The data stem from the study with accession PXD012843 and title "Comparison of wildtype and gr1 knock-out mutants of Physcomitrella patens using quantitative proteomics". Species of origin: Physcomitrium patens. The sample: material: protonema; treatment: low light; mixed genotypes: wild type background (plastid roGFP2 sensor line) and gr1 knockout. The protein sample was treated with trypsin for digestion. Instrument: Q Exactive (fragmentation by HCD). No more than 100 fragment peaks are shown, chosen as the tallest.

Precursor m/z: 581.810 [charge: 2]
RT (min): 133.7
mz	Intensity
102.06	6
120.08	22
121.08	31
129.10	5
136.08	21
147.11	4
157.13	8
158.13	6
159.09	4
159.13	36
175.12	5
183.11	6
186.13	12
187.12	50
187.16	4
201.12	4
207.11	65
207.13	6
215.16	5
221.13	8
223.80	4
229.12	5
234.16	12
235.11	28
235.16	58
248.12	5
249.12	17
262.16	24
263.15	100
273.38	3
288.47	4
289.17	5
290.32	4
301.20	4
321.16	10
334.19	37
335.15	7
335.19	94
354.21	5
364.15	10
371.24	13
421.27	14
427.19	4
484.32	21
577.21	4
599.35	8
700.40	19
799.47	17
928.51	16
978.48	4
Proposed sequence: SFEVTDLPVR [99%]
Elemental formula: C52H83N13O17; Theoretical neutral mass: 1161.6030 Da; Precursor neutral mass: 1161.605 Da; Residues whose order the peaks leave open: S1-F2, P8-V9
Identified fragments:
| m/z | ion |
|---|---|
| 207.11 | a2 |
| 235.11 | b2 |
| 120.08 | immonium F |
| 484.32 | y4 |
| 700.40 | y6 |
| 799.47 | y7 |
| 928.51 | y8 |
| 371.24 | y3 |
| 364.15 | b3 |
| 599.35 | y5 |
| 102.06 | immonium E |
| 354.21 | y3-NH3 |
| 175.12 | y1 |